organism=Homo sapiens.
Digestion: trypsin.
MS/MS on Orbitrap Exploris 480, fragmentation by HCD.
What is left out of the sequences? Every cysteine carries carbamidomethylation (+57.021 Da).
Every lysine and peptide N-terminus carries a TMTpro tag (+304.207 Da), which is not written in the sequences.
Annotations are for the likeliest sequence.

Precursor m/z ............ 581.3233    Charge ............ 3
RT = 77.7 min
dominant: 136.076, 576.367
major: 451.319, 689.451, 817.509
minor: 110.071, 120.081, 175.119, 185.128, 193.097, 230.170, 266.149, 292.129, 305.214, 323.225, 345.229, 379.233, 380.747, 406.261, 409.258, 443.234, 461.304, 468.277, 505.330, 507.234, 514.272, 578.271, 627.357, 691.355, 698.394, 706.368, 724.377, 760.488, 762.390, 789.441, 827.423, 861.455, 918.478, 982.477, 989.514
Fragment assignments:
y1 +R: 175.119
y4 +QM(ox)G: 507.234
y5 +A: 578.271
y6 +L: 691.355
y7 +A: 762.390
y9 +GY: 982.477
b1 +T: 406.261
b2 +V: 505.330
b3 +A: 576.367
b4 +I: 689.451
b5 +A: 760.488
b6 +G: 817.509
y4-64: 443.234
y5-64: 514.272
y6-64: 627.357
y7-64: 698.394
y8-64: 861.455
y9-64: 918.478
y10-64: 989.514
internal AI: 185.128
internal AGY: 292.129
Imm-Y: 136.076
intact tag: 305.214
Potential peptides:
1. TVAIAGYALAQM(ox)GR (99%)
Precursor error: -2.1 ppm
Intensity explained: 73%
Bond coverage: 11 of 13
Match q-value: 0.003
Species: Homo sapiens
Measured neutral mass: 1740.948 Da
Termini: one end was not made by the enzyme